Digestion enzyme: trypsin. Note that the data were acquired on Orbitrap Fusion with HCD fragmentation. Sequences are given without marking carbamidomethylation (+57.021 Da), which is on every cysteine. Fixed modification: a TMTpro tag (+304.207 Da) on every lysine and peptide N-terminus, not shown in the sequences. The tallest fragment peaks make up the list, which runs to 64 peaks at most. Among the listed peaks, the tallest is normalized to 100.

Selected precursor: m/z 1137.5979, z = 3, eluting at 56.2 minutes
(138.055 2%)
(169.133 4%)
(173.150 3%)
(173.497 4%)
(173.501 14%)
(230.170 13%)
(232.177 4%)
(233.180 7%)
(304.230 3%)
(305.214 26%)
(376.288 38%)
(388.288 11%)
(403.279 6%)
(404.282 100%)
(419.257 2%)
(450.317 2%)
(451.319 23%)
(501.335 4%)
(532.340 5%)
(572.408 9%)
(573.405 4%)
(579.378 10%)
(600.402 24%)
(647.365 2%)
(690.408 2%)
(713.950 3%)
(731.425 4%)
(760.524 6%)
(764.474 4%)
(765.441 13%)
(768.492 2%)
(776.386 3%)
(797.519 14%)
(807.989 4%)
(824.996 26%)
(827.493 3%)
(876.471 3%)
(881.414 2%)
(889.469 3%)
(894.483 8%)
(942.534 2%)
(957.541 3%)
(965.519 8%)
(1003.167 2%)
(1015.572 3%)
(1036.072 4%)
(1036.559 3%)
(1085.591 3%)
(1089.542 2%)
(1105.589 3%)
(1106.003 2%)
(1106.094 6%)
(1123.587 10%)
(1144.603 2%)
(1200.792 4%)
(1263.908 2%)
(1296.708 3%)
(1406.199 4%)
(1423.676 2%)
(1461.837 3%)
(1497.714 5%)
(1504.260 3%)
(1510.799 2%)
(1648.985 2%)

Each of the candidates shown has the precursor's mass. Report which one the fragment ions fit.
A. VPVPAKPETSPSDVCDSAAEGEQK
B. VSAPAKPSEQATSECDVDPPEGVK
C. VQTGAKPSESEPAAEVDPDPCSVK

Result: A, VPVPAKPETSPSDVCDSAAEGEQK.

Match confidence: 99%
Fragment ions: 305.21 intact tag, 376.29 a1, 404.28 b1, 451.32 y1, 501.34 b2, 572.41 a3, 579.38 y2, 600.40 b3, 690.41 y3-H2O, 713.95 b8++, 764.47 b9++, 765.44 y4, 768.49 b5, 797.52 int PVPAK, 807.99 b10++, 827.49 int PAKPE, 876.47 y5-H2O, 894.48 y5, 957.54 b13++, 965.52 y6, 1036.56 y7, 1106.00 y18++, 1123.59 y8, 1144.60 b16++, 1200.79 b6, 1406.20 y21++, 1497.71 y11, 1504.26 y23++